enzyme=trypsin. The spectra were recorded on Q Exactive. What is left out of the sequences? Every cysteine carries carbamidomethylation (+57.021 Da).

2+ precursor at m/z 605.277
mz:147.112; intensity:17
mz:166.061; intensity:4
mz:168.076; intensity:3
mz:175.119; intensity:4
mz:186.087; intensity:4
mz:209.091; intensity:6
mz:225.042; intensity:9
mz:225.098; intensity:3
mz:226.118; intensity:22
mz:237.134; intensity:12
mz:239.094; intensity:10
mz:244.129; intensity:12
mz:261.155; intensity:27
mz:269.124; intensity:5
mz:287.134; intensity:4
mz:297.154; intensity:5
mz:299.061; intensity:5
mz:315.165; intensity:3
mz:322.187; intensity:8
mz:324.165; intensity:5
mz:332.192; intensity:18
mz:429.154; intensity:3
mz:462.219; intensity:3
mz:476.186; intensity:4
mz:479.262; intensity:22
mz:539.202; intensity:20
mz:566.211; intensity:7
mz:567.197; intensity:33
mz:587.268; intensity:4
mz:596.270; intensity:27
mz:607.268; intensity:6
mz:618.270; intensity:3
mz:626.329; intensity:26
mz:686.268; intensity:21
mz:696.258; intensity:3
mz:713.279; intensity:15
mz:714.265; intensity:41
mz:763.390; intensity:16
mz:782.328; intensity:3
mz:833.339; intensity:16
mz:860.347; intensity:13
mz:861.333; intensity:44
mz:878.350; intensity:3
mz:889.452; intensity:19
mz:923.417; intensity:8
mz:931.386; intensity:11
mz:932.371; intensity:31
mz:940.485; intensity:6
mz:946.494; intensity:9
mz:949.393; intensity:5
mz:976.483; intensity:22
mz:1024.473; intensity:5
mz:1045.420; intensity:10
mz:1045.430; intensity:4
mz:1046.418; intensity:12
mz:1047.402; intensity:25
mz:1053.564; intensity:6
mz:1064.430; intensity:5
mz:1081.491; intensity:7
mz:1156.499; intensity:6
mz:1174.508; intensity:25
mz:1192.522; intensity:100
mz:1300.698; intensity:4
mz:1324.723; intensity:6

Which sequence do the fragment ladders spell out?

At charge 2+, a precursor m/z of 605.277 gives a neutral mass of 1208.539 Da.

y series from the C-terminal end, starting value H2O + H+ (19.018):
y1 147.112: +128.094 = K
y2 261.155: +114.043 = N
y3 332.192: +71.037 = A
y4 479.262: +147.070 = F
y5 626.329: +147.067 = F
y6 763.390: +137.061 = H
y7 923.417: +160.027 = C(+57.02)
y8 1024.473: +101.056 = T
y9 1081.491: +57.018 = G
Gap from the last y ion to MH+: 128.06 = Q

b series from the N-terminal end, starting value H+ (1.007):
b2 186.087: +185.080 = a gap that may be A + N, or G + Q (this step gives no order)
b3 287.134: +101.047 = T
b? 878.350: +591.216 = a gap of unknown composition
b? 949.393: +71.043 = A
Mass difference, last b ion to MH+ minus H2O: 242.14 = a gap that may be E + L/I, or K + N (this step gives no order)

The peptide matched here is QGTCHFFANK; its mass is calculated as 1208.540 Da.

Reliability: almost certain, 99%
Peak labels:
y1 147.112
b2-H2O 168.076
b2 186.087
y2-NH3 244.129
y2 261.155
b3-H2O 269.124
b3 287.134
y3-NH3 315.165
y3 332.192
b4-H2O 429.154
y7 2+ 462.219
y4 479.262
b5-H2O 566.211
b5-NH3 567.197
precursor-H2O 2+ 596.270
y5 626.329
b6-H2O 713.279
b6-NH3 714.265
y6 763.390
b7-H2O 860.347
b7-NH3 861.333
b7 878.350
y7 923.417
b8-H2O 931.386
b8-NH3 932.371
b8 949.393
y8 1024.473
b9-H2O 1045.430
b9-NH3 1046.418
y9 1081.491